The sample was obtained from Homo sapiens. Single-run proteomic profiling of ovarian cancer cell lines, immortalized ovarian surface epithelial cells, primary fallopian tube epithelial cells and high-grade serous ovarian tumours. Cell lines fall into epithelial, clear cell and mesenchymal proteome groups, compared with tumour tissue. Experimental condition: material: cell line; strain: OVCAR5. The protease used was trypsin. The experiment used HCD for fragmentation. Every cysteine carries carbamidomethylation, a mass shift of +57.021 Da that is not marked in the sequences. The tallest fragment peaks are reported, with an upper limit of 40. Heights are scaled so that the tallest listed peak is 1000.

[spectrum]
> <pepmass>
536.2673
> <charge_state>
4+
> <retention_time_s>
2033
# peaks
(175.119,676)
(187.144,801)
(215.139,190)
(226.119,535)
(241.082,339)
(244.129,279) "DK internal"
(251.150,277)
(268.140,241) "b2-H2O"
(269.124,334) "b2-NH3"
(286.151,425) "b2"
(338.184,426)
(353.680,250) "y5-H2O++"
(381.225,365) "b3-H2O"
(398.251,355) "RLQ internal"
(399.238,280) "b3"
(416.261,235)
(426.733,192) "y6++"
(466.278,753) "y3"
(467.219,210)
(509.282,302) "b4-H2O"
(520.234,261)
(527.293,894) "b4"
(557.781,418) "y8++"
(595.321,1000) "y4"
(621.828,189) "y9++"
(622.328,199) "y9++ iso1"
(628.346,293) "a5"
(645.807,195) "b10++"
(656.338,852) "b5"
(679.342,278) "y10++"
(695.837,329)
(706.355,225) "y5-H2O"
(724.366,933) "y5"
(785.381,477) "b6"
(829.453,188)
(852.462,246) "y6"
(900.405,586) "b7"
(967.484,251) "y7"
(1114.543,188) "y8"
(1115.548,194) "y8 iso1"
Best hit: ERLQEEDKFDKEEYRK
Estimated confidence: 99%
Mods: none | Calculated monoisotopic mass: 2141.0389 Da | Error: +0.6 ppm | Share of listed intensity explained: 71% | Bonds covered: 12 of 15 | Source protein: Probable ATP-dependent RNA helicase DDX10 (DDX10, Q13206) | Location: 727-742 | Taxon: Homo sapiens | Precursor neutral mass: 2141.040 Da | Order not shown by the fragments: E1-R2, Y14-K16